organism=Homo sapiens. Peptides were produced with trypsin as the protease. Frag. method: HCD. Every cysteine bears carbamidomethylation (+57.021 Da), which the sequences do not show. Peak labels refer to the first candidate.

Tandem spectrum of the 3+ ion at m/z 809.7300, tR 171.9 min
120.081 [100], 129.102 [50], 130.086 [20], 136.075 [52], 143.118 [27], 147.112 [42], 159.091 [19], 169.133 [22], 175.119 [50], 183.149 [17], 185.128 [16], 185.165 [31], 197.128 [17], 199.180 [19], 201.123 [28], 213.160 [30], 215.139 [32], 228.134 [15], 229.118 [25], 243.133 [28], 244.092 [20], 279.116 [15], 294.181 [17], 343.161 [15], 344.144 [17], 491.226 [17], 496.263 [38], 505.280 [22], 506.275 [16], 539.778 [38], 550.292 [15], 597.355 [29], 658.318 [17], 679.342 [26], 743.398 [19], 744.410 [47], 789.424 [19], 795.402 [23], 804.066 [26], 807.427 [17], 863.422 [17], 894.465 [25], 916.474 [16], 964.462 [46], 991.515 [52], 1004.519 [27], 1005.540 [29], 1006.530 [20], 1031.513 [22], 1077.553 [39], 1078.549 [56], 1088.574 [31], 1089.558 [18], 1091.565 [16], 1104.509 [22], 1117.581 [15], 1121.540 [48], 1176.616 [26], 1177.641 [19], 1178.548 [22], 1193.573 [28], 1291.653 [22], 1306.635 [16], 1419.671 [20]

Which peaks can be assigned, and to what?
  120.081 imm. F
  175.119 y1
  228.134 GIG internal
  344.144 DDL internal
  496.263 y8++
  539.778 y9++
  550.292 y4
  597.355 b6
  679.342 y5
  744.410 b7
  789.424 y6-H2O
  804.066 p-NH3+++
  807.427 y6
  894.465 y7
  991.515 y8
  1078.549 y9
  1104.509 b10-NH3
  1121.540 b10
  1193.573 y10
  1419.671 b13-NH3

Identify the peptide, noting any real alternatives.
{"[Carbamyl]-RGIGGIFFDDLDSPSKEEVFR": "99%"}

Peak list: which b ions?
b6, b7 and b10.